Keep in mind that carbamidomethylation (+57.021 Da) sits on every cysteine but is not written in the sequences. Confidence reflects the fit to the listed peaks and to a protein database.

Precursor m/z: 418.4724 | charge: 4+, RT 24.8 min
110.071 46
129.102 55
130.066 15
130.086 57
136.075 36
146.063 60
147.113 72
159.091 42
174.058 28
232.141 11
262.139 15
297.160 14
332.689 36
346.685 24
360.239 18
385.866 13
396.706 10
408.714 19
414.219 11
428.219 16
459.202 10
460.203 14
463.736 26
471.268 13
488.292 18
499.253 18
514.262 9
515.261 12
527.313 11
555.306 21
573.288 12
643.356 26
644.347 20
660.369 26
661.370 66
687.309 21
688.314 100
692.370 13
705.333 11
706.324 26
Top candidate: GMRPLHYAAWQGRK, probability 99%
Monoisotopic mass: 1669.8623 Da
Matched intensity: 46%
Cleavages seen: 8 of 13
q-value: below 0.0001
Neutral mass: 1669.860 Da
Order not fixed by the main ion series: G1-L5, G12-R13
Peak annotations: [(110.07, "H immonium"), (129.10, "y1-18"), (130.09, "y1-17"), (136.08, "Y immonium"), (147.11, "y1"), (159.09, "W immonium"), (346.69, "b6^2+"), (360.24, "y3"), (414.22, "precursor-17^4+"), (428.22, "b7^2+"), (463.74, "b8^2+"), (471.27, "y4-17"), (488.29, "y4"), (499.25, "b9^2+"), (527.31, "a5"), (555.31, "b5"), (692.37, "b6")]

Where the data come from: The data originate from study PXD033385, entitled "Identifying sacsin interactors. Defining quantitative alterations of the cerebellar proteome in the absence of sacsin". The study covers Homo sapiens and Mus musculus. Experimental condition: strain: C57BL/6; material: cerebellum; genotype: Sacs knockout; extract: whole tissue lysate (8 M urea); method: Orbitrap Exploris 480. The protease here was trypsin. Fragmented by HCD.